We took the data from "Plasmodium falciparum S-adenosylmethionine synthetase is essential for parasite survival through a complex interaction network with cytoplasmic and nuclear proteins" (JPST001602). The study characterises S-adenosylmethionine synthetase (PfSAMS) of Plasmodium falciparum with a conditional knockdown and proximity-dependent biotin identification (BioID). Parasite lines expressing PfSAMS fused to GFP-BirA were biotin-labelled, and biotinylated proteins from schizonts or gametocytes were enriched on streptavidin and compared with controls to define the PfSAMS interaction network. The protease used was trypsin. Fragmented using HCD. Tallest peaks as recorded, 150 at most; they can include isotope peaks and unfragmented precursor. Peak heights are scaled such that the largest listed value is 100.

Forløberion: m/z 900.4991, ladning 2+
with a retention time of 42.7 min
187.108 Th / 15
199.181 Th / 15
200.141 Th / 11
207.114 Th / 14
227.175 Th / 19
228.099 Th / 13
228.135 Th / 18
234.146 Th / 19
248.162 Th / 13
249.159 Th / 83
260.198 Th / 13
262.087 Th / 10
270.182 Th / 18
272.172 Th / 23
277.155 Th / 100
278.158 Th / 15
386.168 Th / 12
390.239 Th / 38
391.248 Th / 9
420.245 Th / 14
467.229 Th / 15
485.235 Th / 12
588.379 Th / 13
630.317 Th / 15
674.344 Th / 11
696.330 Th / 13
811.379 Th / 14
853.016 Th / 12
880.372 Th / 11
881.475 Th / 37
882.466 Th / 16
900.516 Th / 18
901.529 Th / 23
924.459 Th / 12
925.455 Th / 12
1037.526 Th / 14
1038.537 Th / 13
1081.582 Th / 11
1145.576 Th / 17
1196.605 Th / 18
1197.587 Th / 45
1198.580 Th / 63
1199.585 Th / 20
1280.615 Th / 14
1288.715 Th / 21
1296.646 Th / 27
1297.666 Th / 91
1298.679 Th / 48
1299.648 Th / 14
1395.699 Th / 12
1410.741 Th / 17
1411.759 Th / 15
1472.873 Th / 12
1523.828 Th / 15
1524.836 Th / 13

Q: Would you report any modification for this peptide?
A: The answer is no.

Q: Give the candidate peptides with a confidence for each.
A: YIILTDTVSNLFSVSK
Certainty: 99%
Other candidates: none

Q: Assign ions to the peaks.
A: y2 at 234.146, y4 at 420.245, y8 at 881.475, y10 at 1081.582, y11 at 1196.605, y12 at 1297.666, y13 at 1410.741, y14 at 1523.828, b2 at 277.155, b3 at 390.239, y12-NH3 at 1280.615, a2 at 249.159, int. VS at 187.108, int. II-CO at 199.181, int. NL-CO at 200.141, int. II at 227.175, int. NL at 228.135, b2 iso1 at 278.158, y12 iso1 at 1298.679, y14 iso1 at 1524.836

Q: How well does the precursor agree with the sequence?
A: Calculated m/z 900.4931 implies an error of +6.7 ppm.

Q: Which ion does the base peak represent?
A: m/z: 277.155 | Ion: b2 | Description: the first 2 residues (YI), charge 1+